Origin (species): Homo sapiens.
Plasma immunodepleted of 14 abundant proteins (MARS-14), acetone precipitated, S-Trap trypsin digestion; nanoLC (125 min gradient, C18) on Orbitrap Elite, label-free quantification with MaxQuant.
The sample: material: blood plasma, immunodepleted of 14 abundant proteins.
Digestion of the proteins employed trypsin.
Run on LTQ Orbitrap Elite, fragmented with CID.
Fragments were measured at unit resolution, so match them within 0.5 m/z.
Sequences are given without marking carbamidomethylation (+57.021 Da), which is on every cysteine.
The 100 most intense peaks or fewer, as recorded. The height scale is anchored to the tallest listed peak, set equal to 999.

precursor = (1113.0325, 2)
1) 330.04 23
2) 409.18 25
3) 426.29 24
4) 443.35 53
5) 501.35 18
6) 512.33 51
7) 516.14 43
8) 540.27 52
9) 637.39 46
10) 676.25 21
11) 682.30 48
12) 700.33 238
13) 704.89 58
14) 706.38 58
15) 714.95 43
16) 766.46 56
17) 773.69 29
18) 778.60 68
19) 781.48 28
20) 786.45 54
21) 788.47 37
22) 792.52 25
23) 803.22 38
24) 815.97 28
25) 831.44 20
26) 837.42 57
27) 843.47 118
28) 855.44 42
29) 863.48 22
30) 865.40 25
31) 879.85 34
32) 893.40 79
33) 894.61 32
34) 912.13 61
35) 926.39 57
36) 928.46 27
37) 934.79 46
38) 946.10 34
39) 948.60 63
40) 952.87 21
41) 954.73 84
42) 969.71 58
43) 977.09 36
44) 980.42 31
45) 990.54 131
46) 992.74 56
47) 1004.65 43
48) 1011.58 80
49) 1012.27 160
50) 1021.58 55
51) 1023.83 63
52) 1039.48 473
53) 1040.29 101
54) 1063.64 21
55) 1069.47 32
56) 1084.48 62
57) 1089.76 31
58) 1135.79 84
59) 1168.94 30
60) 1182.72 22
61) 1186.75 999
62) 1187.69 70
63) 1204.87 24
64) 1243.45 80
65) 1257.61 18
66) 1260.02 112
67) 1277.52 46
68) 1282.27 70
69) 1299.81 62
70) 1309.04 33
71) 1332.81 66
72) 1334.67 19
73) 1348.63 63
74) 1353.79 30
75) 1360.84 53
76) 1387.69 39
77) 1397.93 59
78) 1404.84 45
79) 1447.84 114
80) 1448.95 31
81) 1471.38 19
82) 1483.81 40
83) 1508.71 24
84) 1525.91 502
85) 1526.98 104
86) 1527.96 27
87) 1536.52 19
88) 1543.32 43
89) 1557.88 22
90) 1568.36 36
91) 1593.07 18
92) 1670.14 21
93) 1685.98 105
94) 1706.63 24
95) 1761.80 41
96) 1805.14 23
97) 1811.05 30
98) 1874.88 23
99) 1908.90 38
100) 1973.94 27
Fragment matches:
| m/z | ion |
|---|---|
| 512.33 | a5 |
| 540.27 | b5 |
| 682.30 | b6-H2O |
| 700.33 | b6 |
| 714.95 | y13++ |
| 778.60 | y7 |
| 843.47 | y15++ |
| 912.13 | y16++ |
| 926.39 | b8 |
| 992.74 | y9 |
| 1011.58 | a9 |
| 1012.27 | y18++ |
| 1021.58 | b9-H2O |
| 1039.48 | b9 |
| 1040.29 | b9 isotope |
| 1089.76 | y10 |
| 1186.75 | y11 |
| 1187.69 | y11 isotope |
| 1299.81 | y12 |
| 1332.81 | b12 |
| 1447.84 | b13 |
| 1448.95 | b13 isotope |
| 1525.91 | y14 |
| 1526.98 | y14 isotope |
| 1685.98 | y15 |
| 1761.80 | b16 |
| 1908.90 | b17 |
Shortlist:
- SDAEHCPELPPVDNSIFVAK	very high, 99%
Modified residues: only the fixed ones
Molecular formula: C97H149N25O33S
Backbone bonds with an ion: 13 of 19
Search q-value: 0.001
Protein match: C4b-binding protein beta chain (C4BPB, P20851)
Location: 18-37
Protein's organism: Homo sapiens
Precursor neutral mass: 2224.050 Da
Peptide ends: one end was not made by the enzyme
Order not shown by the fragments: S1-D2, A3-E4, N14-I16, V18-K20